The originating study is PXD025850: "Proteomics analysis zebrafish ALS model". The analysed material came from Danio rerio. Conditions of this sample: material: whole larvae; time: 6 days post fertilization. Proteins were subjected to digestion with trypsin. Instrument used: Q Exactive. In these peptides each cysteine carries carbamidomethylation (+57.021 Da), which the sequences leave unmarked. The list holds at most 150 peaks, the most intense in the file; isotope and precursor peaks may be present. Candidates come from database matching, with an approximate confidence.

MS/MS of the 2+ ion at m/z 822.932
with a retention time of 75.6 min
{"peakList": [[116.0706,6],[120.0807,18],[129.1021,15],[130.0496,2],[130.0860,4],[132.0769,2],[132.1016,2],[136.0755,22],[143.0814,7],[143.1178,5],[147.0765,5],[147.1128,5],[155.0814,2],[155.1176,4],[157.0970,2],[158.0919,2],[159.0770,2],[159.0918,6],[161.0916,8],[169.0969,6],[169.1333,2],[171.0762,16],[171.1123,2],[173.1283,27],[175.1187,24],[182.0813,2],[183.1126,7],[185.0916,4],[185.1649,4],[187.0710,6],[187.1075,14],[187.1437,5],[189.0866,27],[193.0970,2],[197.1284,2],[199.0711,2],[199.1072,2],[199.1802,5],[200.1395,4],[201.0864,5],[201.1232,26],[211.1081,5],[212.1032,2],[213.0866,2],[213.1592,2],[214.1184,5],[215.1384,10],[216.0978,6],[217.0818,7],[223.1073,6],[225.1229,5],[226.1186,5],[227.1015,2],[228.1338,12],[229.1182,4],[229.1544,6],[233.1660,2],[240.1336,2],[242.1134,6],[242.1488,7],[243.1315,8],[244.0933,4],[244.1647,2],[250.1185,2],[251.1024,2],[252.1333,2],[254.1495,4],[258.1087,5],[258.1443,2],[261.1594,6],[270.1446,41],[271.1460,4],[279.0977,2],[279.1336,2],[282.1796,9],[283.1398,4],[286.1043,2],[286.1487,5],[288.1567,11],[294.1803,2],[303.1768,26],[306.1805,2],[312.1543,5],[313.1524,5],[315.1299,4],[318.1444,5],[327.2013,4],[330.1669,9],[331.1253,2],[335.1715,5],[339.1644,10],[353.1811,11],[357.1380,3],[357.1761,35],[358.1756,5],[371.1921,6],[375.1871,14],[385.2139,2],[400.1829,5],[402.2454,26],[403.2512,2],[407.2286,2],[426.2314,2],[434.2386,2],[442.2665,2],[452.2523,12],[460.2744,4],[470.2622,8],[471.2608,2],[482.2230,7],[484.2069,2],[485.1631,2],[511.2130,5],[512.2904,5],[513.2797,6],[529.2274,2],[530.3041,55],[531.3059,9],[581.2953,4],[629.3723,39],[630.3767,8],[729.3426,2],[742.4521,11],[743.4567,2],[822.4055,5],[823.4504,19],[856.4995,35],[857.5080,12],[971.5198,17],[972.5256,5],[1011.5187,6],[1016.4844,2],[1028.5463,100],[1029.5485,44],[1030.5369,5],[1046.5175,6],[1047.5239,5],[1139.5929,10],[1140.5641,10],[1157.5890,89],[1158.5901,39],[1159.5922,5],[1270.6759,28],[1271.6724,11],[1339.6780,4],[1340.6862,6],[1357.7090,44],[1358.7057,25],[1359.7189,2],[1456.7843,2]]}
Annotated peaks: y1-NH3 (158.0919); int. EG-CO (159.0770); a2 (161.0916); int. VS-H2O (169.0969); b2-H2O (171.0762); int. TV-CO (173.1283); y1 (175.1187); int. TV-H2O (183.1126); int. LV-CO (185.1649); int. EG (187.0710); int. VS (187.1075); b2 (189.0866); int. NL-CO (200.1395); int. TV (201.1232); int. LV (213.1592); int. LE-CO (215.1384); int. LE-H2O (225.1229); int. NL (228.1338); int. LE (243.1315); b3-H2O (270.1446); b3-H2O isotope (271.1460); y2-NH3 (286.1487); b3 (288.1567); y2 (303.1768); int. SLE-H2O (312.1543); int. NLV (327.2013); int. SLE (330.1669); b4-H2O (357.1761); b4-H2O isotope (358.1756); b4 (375.1871); int. GDNL (400.1829); y3 (402.2454); y3 isotope (403.2512); b5-H2O (470.2622); b5-H2O isotope (471.2608); y4-H2O (512.2904); y4-NH3 (513.2797); y4 (530.3041); y4 isotope (531.3059); y5 (629.3723); y5 isotope (630.3767); y6 (742.4521); y6 isotope (743.4567); y7 (856.4995); y7 isotope (857.5080); y8 (971.5198); y8 isotope (972.5256); y9-NH3 (1011.5187); b10 (1016.4844); y9 (1028.5463); y9 isotope (1029.5485); y10-NH3 (1140.5641); y10 (1157.5890); y10 isotope (1158.5901); y10 2nd isotope (1159.5922); y11 (1270.6759); y11 isotope (1271.6724); y12-NH3 (1340.6862); y12 (1357.7090); y12 isotope (1358.7057); y12 2nd isotope (1359.7189); y13 (1456.7843)
Candidate: STVSLEGDNLVQVQR (confidence 99%)
Modifications: none
Molecular formula: C68H117N21O26
Cleavages seen: 13 of 14
Protein: Brain-type fatty acid-binding protein (fabp7a, Q9I8N9)
Taxon: Danio rerio
Precursor neutral mass: 1643.849 Da